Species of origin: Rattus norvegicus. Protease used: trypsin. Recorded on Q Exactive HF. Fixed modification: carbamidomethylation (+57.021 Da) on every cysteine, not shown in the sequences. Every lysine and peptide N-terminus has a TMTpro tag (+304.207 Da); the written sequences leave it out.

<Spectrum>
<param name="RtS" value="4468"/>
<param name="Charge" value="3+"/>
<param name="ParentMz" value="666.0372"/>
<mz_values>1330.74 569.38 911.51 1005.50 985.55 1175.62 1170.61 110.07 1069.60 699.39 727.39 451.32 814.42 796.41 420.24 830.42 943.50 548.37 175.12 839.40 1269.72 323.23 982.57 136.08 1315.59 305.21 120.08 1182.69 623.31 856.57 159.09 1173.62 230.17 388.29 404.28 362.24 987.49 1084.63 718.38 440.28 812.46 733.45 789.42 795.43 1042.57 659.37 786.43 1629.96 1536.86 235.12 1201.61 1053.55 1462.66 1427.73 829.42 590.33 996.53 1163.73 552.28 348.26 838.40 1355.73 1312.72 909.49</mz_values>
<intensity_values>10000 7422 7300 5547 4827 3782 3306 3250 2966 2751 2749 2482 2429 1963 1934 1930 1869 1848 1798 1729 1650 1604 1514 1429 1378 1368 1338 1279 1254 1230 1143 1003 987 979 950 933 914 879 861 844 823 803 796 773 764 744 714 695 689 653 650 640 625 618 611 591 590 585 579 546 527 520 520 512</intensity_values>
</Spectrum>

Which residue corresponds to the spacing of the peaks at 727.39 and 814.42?
The gap amounts to 87.03; the matching residue is serine (S) at residue mass 87.03.

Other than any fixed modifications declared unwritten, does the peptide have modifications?
No, nothing to report.

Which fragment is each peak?
110.07 imm(H); 175.12 y1; 305.21 intact tag; 362.24 b1; 569.38 y5; 590.33 b3; 699.39 a4; 727.39 b4; 786.43 a5; 795.43 y7-NH3; 796.41 b5-H2O; 812.46 y7; 814.42 b5; 909.49 b6-H2O; 982.57 y9; 996.53 b7-H2O; 1053.55 b8-H2O; 1069.60 y10; 1182.69 y11; 1269.72 y12; 1427.73 b11

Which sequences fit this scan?
GMPHSLSGLQDPIIAR
How sure: secure, 99%

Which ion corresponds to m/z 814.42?
That peak, m/z 814.42, is b5: the first 5 residues (GMPHS), charge 1+.